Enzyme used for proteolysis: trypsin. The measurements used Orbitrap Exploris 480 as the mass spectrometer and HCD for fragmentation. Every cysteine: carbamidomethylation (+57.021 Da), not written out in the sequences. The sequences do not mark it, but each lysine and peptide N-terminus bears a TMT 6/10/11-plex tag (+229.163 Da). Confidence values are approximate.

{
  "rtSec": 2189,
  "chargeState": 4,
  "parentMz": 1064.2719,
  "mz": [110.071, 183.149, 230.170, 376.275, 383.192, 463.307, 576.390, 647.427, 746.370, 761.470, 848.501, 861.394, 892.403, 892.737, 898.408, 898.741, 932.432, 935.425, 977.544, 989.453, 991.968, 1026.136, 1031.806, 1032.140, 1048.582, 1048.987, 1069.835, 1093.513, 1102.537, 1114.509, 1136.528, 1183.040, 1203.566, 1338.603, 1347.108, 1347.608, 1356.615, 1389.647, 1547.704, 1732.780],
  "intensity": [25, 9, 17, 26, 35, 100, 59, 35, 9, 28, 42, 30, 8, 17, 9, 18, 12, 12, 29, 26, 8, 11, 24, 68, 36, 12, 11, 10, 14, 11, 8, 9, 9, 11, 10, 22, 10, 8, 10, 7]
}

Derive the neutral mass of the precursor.
Neutral mass: 4253.058 Da; formula: (m/z − 1.00728) × 4.

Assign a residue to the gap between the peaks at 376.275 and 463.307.
The match is serine (S): gap 87.032, residue mass 87.032.

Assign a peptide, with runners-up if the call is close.
1. NCLEDAGLTADEVDHINMHGTSTPLGDIAESNAISK - 0.99

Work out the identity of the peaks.
immonium H: 110.071
tag ion: 230.170
y1: 376.275
int. PLGD: 383.192
y2: 463.307
y3: 576.390
y4: 647.427
b4: 746.370
y5: 761.470
y6: 848.501
b5: 861.394
b6: 932.432
b15++: 935.425
y7: 977.544
b7: 989.453
b16++: 991.968
b27+++: 1031.806
b27+++ M+1: 1032.140
y8: 1048.582
b17++: 1048.987
b8: 1102.537
b18++: 1114.509
b19++: 1183.040
b23-H2O++: 1347.108
b23-NH3++: 1347.608
b11: 1389.647
b14: 1732.780